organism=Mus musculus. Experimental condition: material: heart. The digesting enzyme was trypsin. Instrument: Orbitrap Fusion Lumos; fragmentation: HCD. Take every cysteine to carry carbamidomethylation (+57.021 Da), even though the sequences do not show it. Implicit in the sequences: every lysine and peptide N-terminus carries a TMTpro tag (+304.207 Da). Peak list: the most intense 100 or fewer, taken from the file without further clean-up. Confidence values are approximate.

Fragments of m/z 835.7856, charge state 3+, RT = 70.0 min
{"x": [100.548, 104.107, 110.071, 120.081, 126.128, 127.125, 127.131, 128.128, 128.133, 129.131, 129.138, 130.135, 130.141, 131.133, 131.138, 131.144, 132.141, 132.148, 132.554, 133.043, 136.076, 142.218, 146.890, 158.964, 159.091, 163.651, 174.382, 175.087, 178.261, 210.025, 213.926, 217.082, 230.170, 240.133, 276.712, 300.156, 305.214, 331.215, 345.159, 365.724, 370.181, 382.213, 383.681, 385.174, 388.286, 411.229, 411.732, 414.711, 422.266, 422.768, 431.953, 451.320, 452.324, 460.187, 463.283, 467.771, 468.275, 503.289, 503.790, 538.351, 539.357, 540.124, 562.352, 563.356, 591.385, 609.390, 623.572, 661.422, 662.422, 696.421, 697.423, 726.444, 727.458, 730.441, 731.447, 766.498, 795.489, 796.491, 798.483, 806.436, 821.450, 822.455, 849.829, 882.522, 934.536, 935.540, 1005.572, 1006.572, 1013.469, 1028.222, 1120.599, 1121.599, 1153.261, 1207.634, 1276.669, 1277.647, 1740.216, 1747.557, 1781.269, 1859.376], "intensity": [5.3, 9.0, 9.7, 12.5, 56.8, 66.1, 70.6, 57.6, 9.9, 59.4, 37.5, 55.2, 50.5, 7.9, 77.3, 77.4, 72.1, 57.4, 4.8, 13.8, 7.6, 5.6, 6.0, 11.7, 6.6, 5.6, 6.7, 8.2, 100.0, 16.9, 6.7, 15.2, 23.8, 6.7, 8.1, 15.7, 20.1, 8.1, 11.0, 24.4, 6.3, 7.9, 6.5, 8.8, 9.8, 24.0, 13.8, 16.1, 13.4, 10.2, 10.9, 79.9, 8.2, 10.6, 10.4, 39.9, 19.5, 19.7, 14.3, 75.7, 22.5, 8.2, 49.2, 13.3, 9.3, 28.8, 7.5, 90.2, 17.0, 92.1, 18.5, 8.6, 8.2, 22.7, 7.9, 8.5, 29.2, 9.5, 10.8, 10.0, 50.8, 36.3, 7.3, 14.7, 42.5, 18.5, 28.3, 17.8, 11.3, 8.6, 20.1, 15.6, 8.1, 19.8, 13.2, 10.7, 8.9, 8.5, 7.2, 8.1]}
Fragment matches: 451.320 y1 | 538.351 y2 | 609.390 y3 | 696.421 y4 | 795.489 y5 | 882.522 y6 | 463.283 b2 | 562.352 b3 | 661.422 b4 | 821.450 b5 | 934.536 b6 | 1005.572 b7 | 1120.599 b8 | 1207.634 b9 | 217.082 internal DT | 300.156 internal LAD | 345.159 internal CLA | 460.187 internal CLAD | 133.043 immonium C(cam) | 305.214 cleaved tag | 126.128 reporter | 127.125 reporter | 127.131 reporter | 128.128 reporter | 128.133 reporter | 129.131 reporter | 129.138 reporter | 130.135 reporter | 130.141 reporter | 131.133 reporter | 131.138 reporter | 131.144 reporter | 132.141 reporter | 132.148 reporter | 452.324 y1 isotope | 539.357 y2 isotope | 563.356 b3 isotope | 662.422 b4 isotope | 697.423 y4 isotope | 796.491 y5 isotope | 822.455 b5 isotope | 935.540 b6 isotope | 1006.572 b7 isotope | 1121.599 b8 isotope
Rank 1: GTVVCLADSSLDTSVSASK
How sure: high
Mods: only the fixed ones
Elemental formula: C93[13C]14H183N23[15N]4O38S
Theoretical neutral mass: 2504.3289 Da
Precursor mass error: +2.4 ppm
From protein: Nascent polypeptide-associated complex subunit alpha, muscle-specific form (Naca, P70670)
Protein positions: 691-709
Neutral mass: 2504.335 Da
Order not shown by the fragments: G1-T2, S10-T13